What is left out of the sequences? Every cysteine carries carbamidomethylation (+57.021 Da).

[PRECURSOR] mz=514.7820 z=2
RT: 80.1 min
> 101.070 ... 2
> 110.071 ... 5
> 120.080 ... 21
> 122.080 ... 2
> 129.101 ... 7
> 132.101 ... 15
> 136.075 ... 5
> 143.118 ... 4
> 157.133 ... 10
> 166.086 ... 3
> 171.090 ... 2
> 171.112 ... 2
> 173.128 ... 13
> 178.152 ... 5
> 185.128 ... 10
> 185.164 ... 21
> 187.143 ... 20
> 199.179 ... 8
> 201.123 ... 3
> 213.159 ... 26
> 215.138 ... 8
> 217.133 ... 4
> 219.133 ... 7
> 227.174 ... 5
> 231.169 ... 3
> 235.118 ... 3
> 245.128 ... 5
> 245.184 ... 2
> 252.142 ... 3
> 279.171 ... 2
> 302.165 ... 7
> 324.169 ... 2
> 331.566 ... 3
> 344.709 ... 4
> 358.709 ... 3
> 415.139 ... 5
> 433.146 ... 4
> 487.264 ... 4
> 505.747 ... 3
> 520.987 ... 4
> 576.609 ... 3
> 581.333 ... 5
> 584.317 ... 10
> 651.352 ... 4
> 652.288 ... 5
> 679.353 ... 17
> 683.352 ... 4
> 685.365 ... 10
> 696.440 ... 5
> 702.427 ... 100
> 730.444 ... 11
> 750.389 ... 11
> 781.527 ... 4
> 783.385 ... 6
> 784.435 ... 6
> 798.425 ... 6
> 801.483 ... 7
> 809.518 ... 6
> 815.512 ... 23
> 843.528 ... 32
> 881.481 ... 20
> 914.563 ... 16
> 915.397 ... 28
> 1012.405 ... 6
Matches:
#1 FPSLPHALF | near certain, 99%
PTMs: none
Monoisotopic mass: 1027.5491 Da
Error: +0.3 ppm
Cleavages seen: 7 of 8
Residues the ladder does not order: S3-L4
Matched peaks:
120.080 → F immonium
881.481 → y8
679.353 → b6
750.389 → b7
584.317 → y5
784.435 → y7
110.071 → H immonium
245.128 → b2
217.133 → a2
487.264 → y4
166.086 → y1
279.171 → y2

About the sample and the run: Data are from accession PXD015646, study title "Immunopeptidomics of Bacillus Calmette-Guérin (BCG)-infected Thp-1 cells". Recorded for this sample: organism: Homo sapiens infected with Mycobacterium bovis BCG; strain: THP-1; material: macrophage-like cells (PMA-differentiated); treatment: infection with BCG-GFP; extract: HLA class I-bound peptides (W6/32 immunoprecipitation); fraction: pooled even HPLC fractions. The analysis was done without digesting the sample with a protease. Recorded on Orbitrap Fusion Lumos.